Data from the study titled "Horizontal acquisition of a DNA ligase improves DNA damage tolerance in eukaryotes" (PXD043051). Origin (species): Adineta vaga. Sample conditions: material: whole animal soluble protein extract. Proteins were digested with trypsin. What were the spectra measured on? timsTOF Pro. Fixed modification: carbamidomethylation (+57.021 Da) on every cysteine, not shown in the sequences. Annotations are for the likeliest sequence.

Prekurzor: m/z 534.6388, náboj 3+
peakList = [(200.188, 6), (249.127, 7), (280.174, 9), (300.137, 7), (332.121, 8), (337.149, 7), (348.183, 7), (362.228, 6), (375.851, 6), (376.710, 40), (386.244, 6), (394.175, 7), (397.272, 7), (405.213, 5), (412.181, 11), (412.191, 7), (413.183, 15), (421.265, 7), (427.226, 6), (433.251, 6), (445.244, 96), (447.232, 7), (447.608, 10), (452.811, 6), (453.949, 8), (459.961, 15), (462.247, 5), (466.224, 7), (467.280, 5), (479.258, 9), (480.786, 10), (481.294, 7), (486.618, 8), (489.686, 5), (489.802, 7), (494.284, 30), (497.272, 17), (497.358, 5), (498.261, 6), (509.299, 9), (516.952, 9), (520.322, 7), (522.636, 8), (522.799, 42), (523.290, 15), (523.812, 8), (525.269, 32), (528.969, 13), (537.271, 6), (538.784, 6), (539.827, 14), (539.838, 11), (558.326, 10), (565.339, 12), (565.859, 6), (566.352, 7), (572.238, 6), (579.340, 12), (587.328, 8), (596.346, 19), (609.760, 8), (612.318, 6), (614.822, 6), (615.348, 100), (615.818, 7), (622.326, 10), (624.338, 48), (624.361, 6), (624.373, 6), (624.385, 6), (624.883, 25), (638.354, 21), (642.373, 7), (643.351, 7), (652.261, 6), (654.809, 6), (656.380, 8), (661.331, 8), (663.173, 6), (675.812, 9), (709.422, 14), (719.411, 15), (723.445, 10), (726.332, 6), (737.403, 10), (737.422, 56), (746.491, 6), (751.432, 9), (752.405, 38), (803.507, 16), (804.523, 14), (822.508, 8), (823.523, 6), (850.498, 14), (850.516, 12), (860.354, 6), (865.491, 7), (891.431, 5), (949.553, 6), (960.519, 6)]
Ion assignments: b3-H2O = 337.149; y4 = 348.183; y8 2+ = 376.710; b4-H2O = 394.175; b4 = 412.181; y5-H2O = 427.226; y9 2+ = 433.251; y5 = 445.244; y10-H2O 2+ = 480.786; b9 2+ = 494.284; a5 = 497.272; b10 2+ = 522.799; b5 = 525.269; p-NH3 3+ = 528.969; y6 = 558.326; b11 2+ = 579.340; a6 = 596.346; y7 = 615.348; b6 = 624.338; y13 2+ = 624.373; b13 2+ = 656.380; a7 = 709.422; b7-H2O = 719.411; b7 = 737.422; y8 = 752.405; a8 = 822.508; b8 = 850.498; y9 = 865.491
Top hit: (-18.01)-EDKGIVLLHGIPGSGK [medium, 65%]